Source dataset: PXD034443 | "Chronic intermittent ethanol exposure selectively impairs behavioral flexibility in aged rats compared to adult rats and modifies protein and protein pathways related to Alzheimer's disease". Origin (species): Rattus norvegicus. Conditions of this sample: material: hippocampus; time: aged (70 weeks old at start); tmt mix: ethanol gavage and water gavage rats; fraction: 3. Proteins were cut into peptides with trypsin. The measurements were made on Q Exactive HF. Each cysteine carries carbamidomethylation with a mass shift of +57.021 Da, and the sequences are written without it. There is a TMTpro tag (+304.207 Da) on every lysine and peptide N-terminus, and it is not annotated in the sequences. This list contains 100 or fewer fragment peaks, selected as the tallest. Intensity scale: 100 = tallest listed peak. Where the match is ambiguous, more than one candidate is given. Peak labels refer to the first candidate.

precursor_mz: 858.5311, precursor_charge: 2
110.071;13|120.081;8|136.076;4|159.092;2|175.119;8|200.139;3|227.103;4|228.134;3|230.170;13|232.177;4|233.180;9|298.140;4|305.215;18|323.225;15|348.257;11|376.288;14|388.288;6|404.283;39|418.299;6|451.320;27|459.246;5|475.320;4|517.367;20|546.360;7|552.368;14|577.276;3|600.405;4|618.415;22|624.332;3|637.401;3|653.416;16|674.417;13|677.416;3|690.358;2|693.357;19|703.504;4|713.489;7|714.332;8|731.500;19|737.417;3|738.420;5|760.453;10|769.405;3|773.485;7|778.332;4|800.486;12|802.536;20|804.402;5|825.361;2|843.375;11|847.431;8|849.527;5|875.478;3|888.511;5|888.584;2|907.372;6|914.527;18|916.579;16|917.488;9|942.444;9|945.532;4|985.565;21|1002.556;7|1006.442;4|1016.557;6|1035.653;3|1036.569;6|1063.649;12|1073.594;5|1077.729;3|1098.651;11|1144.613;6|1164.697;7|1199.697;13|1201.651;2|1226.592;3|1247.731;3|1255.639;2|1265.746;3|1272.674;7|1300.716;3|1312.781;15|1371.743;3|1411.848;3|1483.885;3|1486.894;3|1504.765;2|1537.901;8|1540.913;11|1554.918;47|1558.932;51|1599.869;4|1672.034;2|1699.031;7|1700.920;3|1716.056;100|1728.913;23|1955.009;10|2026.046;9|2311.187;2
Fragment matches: {"imm(F)": 120.081, "whole tag": 305.215, "a1": 376.288, "b1": 404.283, "y1": 451.320, "b2": 517.367, "y2": 552.368, "b3-H2O": 600.405, "b3": 618.415, "y3": 653.416, "a4": 703.504, "b4-H2O": 713.489, "b4": 731.500, "y4": 800.486, "b5": 802.536, "prec-H2O^2": 849.527, "a6": 888.584, "y5": 914.527, "b6": 916.579, "y6": 985.565, "a7": 1035.653, "b7": 1063.649, "y7": 1098.651, "b8": 1164.697, "y8": 1199.697, "b9-H2O": 1247.731, "b9": 1265.746, "y9": 1312.781, "prec": 1716.056}
Ranking: {"VLTLANFTTK": "confident, 99%"}
Calculated monoisotopic mass: 1715.0479 Da
Mass error: -0.1 ppm
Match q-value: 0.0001
Protein's organism: Rattus norvegicus
Stretches of unproven order: none